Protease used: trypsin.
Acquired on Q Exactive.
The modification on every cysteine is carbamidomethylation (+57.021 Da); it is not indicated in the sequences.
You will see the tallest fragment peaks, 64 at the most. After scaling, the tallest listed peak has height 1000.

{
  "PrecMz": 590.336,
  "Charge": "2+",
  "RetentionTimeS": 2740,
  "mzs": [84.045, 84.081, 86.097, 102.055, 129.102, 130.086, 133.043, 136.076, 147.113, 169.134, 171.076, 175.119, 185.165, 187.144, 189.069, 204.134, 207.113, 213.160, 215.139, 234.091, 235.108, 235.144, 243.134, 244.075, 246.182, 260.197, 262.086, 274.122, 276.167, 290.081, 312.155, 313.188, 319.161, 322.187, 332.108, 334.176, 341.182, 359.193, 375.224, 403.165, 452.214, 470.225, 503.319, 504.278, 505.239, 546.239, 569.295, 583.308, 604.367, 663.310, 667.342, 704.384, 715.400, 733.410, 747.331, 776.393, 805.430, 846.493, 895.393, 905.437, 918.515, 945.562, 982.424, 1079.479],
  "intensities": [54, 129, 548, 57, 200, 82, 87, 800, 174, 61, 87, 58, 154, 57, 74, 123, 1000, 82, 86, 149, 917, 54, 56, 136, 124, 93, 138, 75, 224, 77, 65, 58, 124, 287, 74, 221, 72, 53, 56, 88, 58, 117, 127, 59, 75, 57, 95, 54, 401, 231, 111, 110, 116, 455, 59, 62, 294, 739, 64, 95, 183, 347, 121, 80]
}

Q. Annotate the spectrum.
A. y1 +K 147.113, y2 +V 246.182, y5 +GSI 503.319, y6 +T 604.367, y7 +E 733.410, y8 +L 846.493, y9 +V 945.562, b2 +AY 235.108, b3 +V 334.176, y1-H2O 129.102, y1-NH3 130.086, y7-H2O 715.400, a2 207.113, internal-VL-CO 185.165, internal-VL 213.160, internal-LE-CO 215.139, internal-LE 243.134, internal-TGSI 359.193, Imm-E-H2O 84.045, Imm-K-NH3 84.081, Imm-L/I 86.097, Imm-E 102.055, Imm-Y 136.076

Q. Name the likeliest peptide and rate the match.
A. AYVLETGSIVK
Est. probability: 0.99
Probable co-eluting peptide: ICEIPEDFR (2+, m/z 589.78): y1 175.119, b2 274.122, y2 322.187, b3 403.165, y5 663.310, y6 776.393, y7 905.437